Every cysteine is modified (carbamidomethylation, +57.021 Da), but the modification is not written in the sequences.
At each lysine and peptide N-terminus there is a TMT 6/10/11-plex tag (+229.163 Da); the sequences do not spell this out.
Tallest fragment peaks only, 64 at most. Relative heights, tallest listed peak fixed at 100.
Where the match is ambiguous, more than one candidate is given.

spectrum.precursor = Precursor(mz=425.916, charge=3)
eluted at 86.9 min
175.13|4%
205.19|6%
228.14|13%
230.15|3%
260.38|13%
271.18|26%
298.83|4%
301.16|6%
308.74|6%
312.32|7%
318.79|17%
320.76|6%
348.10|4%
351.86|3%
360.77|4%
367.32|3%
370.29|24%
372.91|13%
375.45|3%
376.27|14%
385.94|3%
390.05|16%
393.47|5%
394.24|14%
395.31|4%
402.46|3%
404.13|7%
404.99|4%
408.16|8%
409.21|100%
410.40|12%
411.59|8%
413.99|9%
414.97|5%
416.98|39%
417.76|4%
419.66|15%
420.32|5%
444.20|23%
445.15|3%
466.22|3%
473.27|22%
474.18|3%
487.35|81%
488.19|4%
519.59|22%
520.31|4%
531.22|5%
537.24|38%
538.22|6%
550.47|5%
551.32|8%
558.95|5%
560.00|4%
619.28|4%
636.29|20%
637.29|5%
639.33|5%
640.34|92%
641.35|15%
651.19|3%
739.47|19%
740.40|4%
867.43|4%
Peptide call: DVPVVQPHR
How sure: 99%
Modified residues: only the fixed ones
Formula: C54[13C]4H95N16[15N]O15
Monoisotopic mass: 1274.7298 Da
Matched intensity: 55%
Bond coverage: 7 of 8
Precursor neutral mass: 1274.726 Da
Residues the ladder does not order: P7-H8
Annotated peaks:
175.13|4% y1
205.19|6% unknown
228.14|13% unknown
230.15|3% unknown
260.38|13% unknown
271.18|26% b3(2+)
298.83|4% unknown
301.16|6% unknown
308.74|6% unknown
312.32|7% unknown
318.79|17% y5(2+)
320.76|6% b4(2+)
348.10|4% unknown
351.86|3% unknown
360.77|4% unknown
367.32|3% unknown
370.29|24% b5(2+)
372.91|13% unknown
375.45|3% unknown
376.27|14% unknown
385.94|3% unknown
390.05|16% unknown
393.47|5% unknown
394.24|14% unknown
395.31|4% unknown
402.46|3% unknown
404.13|7% unknown
404.99|4% unknown
408.16|8% unknown
409.21|100% y3
410.40|12% y3 isotope
411.59|8% unknown
413.99|9% unknown
414.97|5% unknown
416.98|39% y7(2+)
417.76|4% unknown
419.66|15% unknown
420.32|5% unknown
444.20|23% b2
445.15|3% b2 isotope
466.22|3% y8(2+)
473.27|22% unknown
474.18|3% unknown
487.35|81% unknown
488.19|4% unknown
519.59|22% unknown
520.31|4% unknown
531.22|5% unknown
537.24|38% y4
538.22|6% y4 isotope
550.47|5% unknown
551.32|8% b8(2+)
558.95|5% unknown
560.00|4% unknown
619.28|4% unknown
636.29|20% y5
637.29|5% y5 isotope
639.33|5% unknown
640.34|92% b4
641.35|15% b4 isotope
651.19|3% unknown
739.47|19% b5
740.40|4% b5 isotope
867.43|4% b6

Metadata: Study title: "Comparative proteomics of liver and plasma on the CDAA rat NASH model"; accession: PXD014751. The sample was sourced from Rattus norvegicus. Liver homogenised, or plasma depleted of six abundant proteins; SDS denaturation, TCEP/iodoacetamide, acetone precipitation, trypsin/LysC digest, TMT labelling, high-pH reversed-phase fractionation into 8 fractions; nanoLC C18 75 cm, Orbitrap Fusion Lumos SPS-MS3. Sample conditions: strain: Han Wistar (RjHan:WI); time: 12 weeks on diet; diet: CDAA and CSAA animals mixed in one TMT plex. enzyme=trypsin. How were the spectra acquired? On Orbitrap Fusion Lumos, using CID. Fragment m/z values are accurate only to about 0.5.